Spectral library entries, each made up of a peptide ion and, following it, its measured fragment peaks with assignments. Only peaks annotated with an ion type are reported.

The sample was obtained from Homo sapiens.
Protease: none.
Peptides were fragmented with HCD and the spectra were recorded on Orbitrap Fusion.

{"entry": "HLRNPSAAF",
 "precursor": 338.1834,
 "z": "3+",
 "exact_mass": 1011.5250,
 "Mz": [110.072, 120.081, 166.086, 223.156, 251.151, 261.149, 309.680, 344.188, 353.194, 379.708, 388.713, 504.262, 521.297, 687.374, 705.390, 748.420, 776.410],
 "i": [23, 100, 27, 3, 2, 7, 5, 20, 21, 4, 8, 1, 5, 4, 2, 9, 6],
 "annotation": ["imm H", "imm F", "y1", "a2", "b2", "b4(2+)", "b5(2+)", "b6-H2O(2+)", "b6(2+)", "b7-H2O(2+)", "b7(2+)", "b4-NH3", "b4", "b6-H2O", "b6", "a7", "b7"]}
Confidence: 99%

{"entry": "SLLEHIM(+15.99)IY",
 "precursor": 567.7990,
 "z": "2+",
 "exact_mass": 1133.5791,
 "Mz": [86.097, 110.072, 136.076, 173.129, 182.082, 201.124, 223.155, 251.151, 261.126, 295.168, 380.192, 420.719, 493.275, 527.228, 580.312, 692.347, 693.395, 757.390, 776.429, 821.391, 840.429, 870.473, 934.476, 953.515],
 "i": [45, 6, 34, 100, 36, 29, 3, 6, 6, 15, 11, 4, 10, 6, 8, 4, 16, 5, 8, 5, 49, 8, 21, 13],
 "annotation": ["imm L/I", "imm H", "imm Y", "a2", "y1", "b2", "HI-CO internal", "HI internal", "IM(+15.99) internal", "y2", "LEH internal", "b7(2+)", "LLEH internal", "EHIM(+15.99) internal", "b5", "y5", "b6", "y6-CH4SO", "b7-CH4SO", "y6", "b7", "y7-CH4SO", "y7", "b8"]}
Confidence: 99%